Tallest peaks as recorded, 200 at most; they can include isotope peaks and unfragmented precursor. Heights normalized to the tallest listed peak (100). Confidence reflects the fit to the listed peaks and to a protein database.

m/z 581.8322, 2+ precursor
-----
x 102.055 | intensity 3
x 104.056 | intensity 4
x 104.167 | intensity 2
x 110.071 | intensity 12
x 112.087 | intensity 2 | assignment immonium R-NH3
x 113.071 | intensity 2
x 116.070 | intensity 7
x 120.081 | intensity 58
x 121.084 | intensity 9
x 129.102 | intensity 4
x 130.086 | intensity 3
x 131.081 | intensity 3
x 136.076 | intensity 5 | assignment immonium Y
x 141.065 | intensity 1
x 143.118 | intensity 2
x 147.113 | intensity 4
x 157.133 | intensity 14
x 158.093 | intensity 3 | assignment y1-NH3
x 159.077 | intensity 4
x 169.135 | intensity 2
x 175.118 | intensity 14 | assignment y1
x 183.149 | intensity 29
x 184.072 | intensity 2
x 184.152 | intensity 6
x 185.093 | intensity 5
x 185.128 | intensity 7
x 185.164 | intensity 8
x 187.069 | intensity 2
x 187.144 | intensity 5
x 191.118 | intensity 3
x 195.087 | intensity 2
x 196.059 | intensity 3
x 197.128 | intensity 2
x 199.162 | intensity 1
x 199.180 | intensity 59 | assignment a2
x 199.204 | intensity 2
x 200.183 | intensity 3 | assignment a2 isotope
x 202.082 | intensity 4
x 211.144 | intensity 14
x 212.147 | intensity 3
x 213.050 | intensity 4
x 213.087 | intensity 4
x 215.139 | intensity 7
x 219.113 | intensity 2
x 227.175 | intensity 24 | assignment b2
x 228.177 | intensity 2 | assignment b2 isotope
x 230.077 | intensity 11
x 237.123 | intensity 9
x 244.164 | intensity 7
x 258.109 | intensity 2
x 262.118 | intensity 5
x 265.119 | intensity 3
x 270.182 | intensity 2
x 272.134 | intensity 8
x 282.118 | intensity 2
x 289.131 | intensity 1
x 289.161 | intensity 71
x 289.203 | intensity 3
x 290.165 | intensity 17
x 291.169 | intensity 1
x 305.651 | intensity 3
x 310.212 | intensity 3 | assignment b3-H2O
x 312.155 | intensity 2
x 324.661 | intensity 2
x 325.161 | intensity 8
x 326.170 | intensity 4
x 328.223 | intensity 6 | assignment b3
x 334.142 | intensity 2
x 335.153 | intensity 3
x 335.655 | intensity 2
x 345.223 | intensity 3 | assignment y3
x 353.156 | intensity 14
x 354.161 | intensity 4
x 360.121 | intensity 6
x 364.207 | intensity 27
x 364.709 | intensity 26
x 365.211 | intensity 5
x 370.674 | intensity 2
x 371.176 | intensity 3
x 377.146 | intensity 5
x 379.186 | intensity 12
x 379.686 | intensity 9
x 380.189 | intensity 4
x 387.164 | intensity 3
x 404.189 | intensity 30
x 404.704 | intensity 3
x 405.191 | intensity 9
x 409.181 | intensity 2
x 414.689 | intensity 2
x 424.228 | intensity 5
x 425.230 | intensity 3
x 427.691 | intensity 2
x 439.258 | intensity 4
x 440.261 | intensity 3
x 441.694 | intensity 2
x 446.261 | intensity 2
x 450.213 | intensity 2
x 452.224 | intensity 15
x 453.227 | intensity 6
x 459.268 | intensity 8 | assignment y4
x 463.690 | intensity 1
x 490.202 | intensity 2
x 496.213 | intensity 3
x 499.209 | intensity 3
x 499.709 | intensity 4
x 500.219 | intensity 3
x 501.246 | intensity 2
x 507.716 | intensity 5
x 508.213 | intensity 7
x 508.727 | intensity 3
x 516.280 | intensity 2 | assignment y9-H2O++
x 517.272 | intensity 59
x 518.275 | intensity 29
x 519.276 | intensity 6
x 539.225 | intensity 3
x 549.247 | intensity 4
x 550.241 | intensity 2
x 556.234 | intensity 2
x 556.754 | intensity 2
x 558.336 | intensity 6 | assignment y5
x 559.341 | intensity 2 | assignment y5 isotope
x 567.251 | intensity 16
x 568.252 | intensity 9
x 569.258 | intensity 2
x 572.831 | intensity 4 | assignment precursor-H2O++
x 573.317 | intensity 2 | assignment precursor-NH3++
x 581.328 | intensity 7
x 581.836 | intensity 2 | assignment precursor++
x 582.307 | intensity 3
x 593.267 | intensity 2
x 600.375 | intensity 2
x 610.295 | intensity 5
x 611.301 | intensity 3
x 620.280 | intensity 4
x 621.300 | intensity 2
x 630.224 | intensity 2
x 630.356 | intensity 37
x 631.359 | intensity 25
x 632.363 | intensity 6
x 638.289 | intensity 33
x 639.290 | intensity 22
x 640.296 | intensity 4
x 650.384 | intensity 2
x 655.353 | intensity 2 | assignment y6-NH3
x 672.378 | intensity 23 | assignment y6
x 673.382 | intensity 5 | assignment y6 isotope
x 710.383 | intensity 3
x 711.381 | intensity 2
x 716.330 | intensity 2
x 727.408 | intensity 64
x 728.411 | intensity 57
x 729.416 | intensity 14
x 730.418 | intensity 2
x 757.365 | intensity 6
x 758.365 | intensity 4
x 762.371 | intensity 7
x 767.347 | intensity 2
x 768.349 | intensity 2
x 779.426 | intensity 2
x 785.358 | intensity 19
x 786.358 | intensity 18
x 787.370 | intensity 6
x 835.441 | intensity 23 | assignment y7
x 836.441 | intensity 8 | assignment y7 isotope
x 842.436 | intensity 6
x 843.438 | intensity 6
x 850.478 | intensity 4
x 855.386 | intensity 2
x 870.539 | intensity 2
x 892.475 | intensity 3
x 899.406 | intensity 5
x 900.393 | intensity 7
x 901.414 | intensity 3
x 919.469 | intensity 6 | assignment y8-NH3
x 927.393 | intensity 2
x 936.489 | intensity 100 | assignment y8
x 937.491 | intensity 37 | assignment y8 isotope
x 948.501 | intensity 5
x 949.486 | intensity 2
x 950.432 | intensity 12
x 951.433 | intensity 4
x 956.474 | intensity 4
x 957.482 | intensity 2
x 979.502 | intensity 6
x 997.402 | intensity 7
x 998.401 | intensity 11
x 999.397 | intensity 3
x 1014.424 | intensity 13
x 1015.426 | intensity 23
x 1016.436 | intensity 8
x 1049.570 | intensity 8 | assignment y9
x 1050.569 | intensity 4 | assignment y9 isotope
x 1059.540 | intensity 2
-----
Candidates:
* IITYNVNGLR	99%
Formula: C52H87N15O15 | Intensity explained: 22%
Probable second peptide in the scan: ASGHVDAFNDPLIDNR, 3+, precursor 580.95. Ions: 159.08 = b2; 289.16 = y2; 353.16 = b4; 404.19 = y3; 452.22 = b5; 517.27 = y4; 567.25 = b6; 630.36 = y5; 638.29 = b7; 727.41 = y6; 785.36 = b8; 842.44 = y7; 899.41 = b9; 956.47 = y8; 1014.42 = b10

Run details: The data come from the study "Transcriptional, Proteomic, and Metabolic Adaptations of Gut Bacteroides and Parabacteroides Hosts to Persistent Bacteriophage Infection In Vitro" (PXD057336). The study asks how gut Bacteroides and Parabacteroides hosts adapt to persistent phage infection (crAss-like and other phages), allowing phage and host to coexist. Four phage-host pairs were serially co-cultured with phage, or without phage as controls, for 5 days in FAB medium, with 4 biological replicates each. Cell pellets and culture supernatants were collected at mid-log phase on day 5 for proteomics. Proteins were digested with trypsin. Peptides were fragmented with HCD and the spectra were recorded on Orbitrap Exploris 480.